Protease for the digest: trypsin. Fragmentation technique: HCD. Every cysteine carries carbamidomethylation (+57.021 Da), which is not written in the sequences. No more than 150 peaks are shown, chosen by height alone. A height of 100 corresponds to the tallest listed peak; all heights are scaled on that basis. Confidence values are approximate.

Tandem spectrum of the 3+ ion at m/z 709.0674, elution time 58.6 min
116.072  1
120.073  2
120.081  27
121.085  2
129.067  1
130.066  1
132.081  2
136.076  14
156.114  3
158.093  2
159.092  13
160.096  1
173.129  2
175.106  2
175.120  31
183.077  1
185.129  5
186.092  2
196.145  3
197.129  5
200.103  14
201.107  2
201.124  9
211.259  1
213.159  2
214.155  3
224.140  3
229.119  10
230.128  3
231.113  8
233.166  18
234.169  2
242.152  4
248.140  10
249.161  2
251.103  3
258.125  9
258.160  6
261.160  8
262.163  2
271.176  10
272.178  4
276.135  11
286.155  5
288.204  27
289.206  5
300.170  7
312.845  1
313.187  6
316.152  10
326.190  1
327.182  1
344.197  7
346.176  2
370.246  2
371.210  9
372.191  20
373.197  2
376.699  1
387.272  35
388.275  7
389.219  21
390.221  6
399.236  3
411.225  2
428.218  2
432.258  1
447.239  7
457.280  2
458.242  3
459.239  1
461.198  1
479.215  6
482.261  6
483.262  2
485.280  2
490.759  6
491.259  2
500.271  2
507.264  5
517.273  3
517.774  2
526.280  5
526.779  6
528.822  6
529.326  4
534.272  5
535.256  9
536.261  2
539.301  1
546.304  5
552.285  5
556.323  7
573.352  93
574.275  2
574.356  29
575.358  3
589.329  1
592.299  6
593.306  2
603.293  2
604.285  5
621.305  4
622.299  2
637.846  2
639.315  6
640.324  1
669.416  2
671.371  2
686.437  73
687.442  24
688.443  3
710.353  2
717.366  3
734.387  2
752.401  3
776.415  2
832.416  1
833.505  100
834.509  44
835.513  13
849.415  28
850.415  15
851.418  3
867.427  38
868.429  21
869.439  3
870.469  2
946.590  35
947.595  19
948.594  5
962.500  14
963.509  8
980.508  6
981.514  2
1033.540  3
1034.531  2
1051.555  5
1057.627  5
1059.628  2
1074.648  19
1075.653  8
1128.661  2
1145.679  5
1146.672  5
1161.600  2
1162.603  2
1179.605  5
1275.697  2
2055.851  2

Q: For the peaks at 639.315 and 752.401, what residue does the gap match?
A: Gap of 113.086 observed, consistent with residue mass 113.084 for leucine or isoleucine (L/I).

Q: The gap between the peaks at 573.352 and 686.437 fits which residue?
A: A difference of 113.085 is observed; it matches leucine or isoleucine (L/I), residue mass 113.084.

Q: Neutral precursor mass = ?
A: Neutral mass: 2124.180 Da; formula: (m/z − 1.00728) × 3.

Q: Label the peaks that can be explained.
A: 175.12: y1 +R, 288.20: y2 +L, 387.27: y3 +V, 573.35: y4 +W, 686.44: y5 +I, 833.51: y6 +F, 946.59: y7 +L, 1074.65: y8 +Q, 1145.68: y9 +A, 276.14: b2 +QF, 389.22: b3 +I, 552.29: b4 +Y, 639.32: b5 +S, 752.40: b6 +L, 867.43: b7 +D, 980.51: b8 +L, 1051.56: b9 +A, 1179.61: b10 +Q, 158.09: y1-NH3, 271.18: y2-NH3, 370.25: y3-NH3, 556.32: y4-NH3, 669.42: y5-NH3, 1057.63: y8-NH3, 1128.66: y9-NH3, 258.13: b2-H2O, 371.21: b3-H2O, 372.19: b3-NH3, 534.27: b4-H2O, 535.26: b4-NH3, 621.31: b5-H2O, 734.39: b6-H2O, 849.42: b7-H2O, 962.50: b8-H2O, 1033.54: b9-H2O, 1034.53: b9-NH3, 1161.60: b10-H2O, 248.14: a2, 173.13: int(SL-CO), 185.13: int(LA), 200.10: int(AQ), 201.12: int(SL), 213.16: int(VL), 214.16: int(QL-CO), 229.12: int(LD), 233.17: int(FI-CO), 242.15: int(QL), 251.10: int(YS), 258.16: int(WV-CO), 261.16: int(FI), 272.18: int(IW-CO), 286.16: int(WV), 300.17: int(IW), 313.19: int(LAQ), 316.15: int(SLD), 428.22: int(DLAQ), 447.24: int(FIW), 479.22: int(YSLD), 120.08: imm(F), 136.08: imm(Y), 159.09: imm(W), 121.09: imm(F) 13C, 160.10: imm(W) 13C, 201.11: int(AQ) 13C, 234.17: int(FI-CO) 13C, 262.16: int(FI) 13C, 289.21: y2 13C, 373.20: b3-NH3 13C, 388.28: y3 13C, 390.22: b3 13C, 536.26: b4-NH3 13C, 574.36: y4 13C, 575.36: y4 13C2, 640.32: b5 13C, 687.44: y5 13C, 688.44: y5 13C2, 834.51: y6 13C, 835.51: y6 13C2, 850.42: b7-H2O 13C, 851.42: b7-H2O 13C2, 868.43: b7 13C, 869.44: b7 13C2, 947.60: y7 13C, 948.59: y7 13C2, 963.51: b8-H2O 13C, 981.51: b8 13C, 1075.65: y8 13C, 1146.67: y9 13C, 1162.60: b10-H2O 13C

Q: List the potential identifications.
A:
1. QFIYSLDLAQLFIWVLR (high)

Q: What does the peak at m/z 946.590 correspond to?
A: m/z 946.590 is due to y7, that is, the last 7 residues (LFIWVLR), charge 1+.

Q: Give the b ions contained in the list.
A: b2, b3, b4, b5, b6, b7, b8, b9 and b10.

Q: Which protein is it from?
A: GDP-L-fucose synthase (GFUS, Q13630), residues 216 to 232.